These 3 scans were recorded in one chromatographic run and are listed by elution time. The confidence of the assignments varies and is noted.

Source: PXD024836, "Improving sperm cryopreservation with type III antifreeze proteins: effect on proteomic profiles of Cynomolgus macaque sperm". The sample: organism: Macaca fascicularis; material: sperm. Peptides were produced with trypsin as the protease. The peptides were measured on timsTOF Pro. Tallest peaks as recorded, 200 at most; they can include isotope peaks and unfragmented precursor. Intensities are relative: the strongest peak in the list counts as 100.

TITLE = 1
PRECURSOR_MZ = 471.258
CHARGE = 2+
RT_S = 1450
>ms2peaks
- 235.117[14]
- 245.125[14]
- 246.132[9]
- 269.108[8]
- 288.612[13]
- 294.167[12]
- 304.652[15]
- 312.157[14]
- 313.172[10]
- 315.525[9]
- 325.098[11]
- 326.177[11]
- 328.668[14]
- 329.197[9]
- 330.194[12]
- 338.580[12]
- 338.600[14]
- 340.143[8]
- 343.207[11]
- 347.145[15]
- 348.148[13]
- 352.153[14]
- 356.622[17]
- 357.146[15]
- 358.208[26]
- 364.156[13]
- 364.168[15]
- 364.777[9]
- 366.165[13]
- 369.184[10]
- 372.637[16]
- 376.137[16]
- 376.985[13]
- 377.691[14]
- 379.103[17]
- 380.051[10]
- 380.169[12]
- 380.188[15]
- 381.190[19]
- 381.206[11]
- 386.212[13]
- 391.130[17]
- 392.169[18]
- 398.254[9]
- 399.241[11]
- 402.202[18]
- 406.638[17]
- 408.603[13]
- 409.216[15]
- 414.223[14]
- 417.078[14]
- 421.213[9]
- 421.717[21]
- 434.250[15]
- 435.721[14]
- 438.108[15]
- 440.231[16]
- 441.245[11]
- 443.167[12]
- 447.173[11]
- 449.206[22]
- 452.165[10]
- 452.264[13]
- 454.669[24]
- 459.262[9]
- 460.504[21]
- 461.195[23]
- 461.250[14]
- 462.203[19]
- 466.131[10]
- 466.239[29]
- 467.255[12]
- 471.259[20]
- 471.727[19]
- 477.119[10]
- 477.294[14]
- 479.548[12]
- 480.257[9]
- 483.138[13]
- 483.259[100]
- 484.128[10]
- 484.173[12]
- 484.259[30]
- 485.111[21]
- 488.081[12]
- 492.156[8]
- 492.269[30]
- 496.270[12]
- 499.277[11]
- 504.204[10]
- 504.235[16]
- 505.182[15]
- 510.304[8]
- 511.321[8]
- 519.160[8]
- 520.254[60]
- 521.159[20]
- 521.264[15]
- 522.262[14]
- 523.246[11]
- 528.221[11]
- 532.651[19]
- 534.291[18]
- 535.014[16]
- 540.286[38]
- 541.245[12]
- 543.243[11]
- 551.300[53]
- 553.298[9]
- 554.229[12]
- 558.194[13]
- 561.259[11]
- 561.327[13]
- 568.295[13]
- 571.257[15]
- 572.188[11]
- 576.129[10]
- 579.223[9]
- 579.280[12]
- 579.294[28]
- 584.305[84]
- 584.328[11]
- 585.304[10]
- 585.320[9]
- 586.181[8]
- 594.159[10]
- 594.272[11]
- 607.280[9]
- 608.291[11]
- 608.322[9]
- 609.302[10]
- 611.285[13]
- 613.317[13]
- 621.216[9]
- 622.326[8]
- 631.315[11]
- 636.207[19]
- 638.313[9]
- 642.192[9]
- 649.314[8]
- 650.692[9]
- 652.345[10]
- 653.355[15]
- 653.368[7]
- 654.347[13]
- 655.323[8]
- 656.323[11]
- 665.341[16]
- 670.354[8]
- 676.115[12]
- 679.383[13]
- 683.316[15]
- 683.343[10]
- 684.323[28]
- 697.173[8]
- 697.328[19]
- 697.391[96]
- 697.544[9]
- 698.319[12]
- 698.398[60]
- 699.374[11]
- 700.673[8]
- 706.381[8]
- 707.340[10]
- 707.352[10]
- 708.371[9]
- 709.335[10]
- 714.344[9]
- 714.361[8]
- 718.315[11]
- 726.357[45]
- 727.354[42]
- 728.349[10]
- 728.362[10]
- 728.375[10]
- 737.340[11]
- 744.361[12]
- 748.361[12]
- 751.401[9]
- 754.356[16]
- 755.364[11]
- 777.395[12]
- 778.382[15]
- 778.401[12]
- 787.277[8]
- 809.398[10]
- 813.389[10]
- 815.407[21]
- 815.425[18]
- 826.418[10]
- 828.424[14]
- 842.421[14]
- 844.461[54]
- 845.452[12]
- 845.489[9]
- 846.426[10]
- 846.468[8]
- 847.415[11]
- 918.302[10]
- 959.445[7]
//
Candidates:
1. PFLTPGPGR - 99%
Formula: C44H68N12O11; Monoisotopic mass: 940.5131 Da; Intensity explained: 20%; Neutral mass: 940.501 Da
Peak identities:
- y4, 386.212
- y5, 483.259
- y6, 584.305
- y7, 697.391
- y8, 844.461
- b2, 245.125
- b3, 358.208
- b4, 459.262
- b6, 613.317
- y3-NH3, 312.157
- y4-NH3, 369.184
- y5-NH3, 466.239
- y7-H2O, 679.383
- y8-NH3^2, 414.223
- b4-H2O, 441.245
- precursor^2, 471.259
- y5+i, 484.259
- y6+i, 585.304
- y7+i, 698.398

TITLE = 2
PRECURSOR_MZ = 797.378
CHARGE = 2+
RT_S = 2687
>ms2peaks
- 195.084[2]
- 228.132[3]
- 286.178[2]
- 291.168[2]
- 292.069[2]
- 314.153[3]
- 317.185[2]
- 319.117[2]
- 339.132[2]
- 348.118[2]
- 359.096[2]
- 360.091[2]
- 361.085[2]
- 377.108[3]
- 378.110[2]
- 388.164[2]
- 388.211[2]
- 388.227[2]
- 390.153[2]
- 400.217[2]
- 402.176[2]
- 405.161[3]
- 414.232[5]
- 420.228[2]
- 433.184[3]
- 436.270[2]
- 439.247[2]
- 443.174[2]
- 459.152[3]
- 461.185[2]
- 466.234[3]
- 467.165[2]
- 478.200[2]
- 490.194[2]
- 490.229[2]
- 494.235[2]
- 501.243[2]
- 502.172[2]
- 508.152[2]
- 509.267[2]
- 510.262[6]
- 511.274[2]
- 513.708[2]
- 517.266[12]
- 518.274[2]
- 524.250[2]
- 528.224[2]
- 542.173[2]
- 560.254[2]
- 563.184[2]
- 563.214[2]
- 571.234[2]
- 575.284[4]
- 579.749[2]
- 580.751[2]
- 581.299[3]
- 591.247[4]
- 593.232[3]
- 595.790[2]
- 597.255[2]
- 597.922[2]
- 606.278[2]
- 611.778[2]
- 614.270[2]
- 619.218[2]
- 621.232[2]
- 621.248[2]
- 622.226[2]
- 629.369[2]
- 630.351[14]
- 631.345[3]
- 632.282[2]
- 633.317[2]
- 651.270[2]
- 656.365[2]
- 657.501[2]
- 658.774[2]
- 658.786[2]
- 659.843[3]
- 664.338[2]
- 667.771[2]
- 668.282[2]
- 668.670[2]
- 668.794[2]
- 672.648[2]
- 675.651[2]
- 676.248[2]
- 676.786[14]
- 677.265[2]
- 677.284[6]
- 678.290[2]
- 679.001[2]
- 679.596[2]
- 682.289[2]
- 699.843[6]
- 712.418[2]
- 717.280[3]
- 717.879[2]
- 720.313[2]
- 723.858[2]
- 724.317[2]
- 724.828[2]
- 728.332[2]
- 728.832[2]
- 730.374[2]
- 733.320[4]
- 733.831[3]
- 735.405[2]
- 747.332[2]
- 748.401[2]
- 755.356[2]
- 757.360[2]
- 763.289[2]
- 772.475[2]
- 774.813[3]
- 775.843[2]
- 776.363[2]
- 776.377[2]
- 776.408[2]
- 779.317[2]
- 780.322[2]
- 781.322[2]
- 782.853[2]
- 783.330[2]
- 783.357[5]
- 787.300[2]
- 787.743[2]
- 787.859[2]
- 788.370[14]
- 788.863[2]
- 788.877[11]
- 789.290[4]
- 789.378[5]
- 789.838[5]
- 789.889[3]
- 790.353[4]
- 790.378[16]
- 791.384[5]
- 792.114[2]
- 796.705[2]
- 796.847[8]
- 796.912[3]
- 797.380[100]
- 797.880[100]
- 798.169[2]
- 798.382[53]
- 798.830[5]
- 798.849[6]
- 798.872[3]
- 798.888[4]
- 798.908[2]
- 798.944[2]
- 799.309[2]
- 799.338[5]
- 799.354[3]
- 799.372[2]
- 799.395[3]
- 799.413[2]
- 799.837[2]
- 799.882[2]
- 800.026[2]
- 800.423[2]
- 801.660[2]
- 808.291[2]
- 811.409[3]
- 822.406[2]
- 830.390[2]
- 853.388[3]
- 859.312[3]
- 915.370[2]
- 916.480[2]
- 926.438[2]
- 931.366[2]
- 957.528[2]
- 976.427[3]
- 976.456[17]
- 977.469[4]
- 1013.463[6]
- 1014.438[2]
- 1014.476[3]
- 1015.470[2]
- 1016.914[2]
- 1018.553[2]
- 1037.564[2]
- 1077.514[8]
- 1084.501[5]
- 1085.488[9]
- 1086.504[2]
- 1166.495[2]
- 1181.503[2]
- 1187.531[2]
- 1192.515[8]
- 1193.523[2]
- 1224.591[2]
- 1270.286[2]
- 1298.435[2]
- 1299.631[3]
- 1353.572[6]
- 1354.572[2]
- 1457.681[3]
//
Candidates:
1. HGTTLASDFNDFIR - 45%
Neutral mass: 1592.741 Da
Peak identities:
- y5, 664.338
- y6, 811.409
- y7, 926.438
- y8, 1013.463
- y9, 1084.501
- b2, 195.084
- b5, 510.262
- b6, 581.299
- b8, 783.357
- precursor-H2O^2, 788.370
- precursor^2, 797.380
- precursor-H2O^2+i, 788.877
- precursor-H2O^2+2i, 789.378
- precursor^2+i, 797.880
- precursor^2+2i, 798.382

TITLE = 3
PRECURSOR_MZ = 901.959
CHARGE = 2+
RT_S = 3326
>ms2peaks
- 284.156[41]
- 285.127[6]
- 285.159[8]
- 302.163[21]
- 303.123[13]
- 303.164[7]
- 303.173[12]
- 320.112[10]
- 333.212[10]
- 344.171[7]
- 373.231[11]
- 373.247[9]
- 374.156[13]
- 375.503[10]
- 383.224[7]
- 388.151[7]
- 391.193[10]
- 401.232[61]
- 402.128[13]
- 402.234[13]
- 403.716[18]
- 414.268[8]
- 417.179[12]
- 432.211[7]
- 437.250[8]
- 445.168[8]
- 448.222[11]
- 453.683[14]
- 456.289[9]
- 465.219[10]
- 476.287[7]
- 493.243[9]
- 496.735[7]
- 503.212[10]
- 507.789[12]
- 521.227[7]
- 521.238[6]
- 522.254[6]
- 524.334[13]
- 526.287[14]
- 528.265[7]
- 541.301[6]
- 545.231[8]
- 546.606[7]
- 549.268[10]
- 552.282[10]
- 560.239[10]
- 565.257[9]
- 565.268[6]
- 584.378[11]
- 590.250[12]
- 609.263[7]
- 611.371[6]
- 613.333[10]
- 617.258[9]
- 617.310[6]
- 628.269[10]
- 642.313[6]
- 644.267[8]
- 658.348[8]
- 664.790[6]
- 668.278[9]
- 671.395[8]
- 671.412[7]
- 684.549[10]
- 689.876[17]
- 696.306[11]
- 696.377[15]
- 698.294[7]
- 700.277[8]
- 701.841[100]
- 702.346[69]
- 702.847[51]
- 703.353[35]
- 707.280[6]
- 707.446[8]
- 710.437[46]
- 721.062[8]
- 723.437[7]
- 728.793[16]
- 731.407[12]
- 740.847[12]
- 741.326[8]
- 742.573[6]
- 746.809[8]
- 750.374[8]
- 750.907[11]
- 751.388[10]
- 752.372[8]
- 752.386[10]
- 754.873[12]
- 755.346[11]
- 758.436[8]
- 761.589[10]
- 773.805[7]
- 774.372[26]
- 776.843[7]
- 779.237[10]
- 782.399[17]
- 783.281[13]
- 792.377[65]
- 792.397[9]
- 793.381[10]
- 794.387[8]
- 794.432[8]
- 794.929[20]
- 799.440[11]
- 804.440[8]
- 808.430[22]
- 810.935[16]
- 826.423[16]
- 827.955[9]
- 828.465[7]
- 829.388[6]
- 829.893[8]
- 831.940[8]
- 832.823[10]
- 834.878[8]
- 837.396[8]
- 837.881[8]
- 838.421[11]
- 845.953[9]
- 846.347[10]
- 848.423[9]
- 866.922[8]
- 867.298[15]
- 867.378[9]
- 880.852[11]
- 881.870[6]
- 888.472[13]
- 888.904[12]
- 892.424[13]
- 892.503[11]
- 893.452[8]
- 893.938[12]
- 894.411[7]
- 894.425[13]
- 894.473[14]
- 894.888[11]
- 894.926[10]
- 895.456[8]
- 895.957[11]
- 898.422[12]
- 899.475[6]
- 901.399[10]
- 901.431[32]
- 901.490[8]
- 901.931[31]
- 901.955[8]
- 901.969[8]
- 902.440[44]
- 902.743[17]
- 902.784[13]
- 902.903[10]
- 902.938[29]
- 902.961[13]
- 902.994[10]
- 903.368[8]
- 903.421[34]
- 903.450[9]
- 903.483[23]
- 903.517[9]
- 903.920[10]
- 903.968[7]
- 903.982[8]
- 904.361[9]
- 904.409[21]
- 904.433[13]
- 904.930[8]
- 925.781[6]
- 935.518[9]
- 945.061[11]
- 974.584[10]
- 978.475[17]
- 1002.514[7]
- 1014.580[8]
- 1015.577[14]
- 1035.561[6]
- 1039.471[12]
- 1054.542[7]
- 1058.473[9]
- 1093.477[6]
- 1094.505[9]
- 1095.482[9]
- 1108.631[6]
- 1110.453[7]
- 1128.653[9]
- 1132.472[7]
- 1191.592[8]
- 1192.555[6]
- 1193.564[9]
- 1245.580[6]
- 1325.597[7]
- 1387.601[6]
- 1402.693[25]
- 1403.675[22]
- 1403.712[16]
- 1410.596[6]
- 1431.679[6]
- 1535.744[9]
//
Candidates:
1. STLVPLVDC[Carbamidomethyl]SSVLQER - 45%
Neutral mass: 1801.903 Da
Peak identities:
- y3, 432.211
- y6, 731.407
- y8, 978.475
- y9, 1093.477
- y10, 1192.555
- y12, 1402.693
- y12^2, 701.841
- y13^2, 751.388
- b4, 401.232
- b6, 611.371
- b7, 710.437
- b3-H2O, 284.156
- b4-H2O, 383.224
- precursor-NH3^2, 893.452
- precursor^2, 901.969
- b3-H2O+i, 285.159
- b4+i, 402.234
- y12^2+i, 702.346
- y12^2+2i, 702.847
- y12^2+3i, 703.353
- y10+i, 1193.564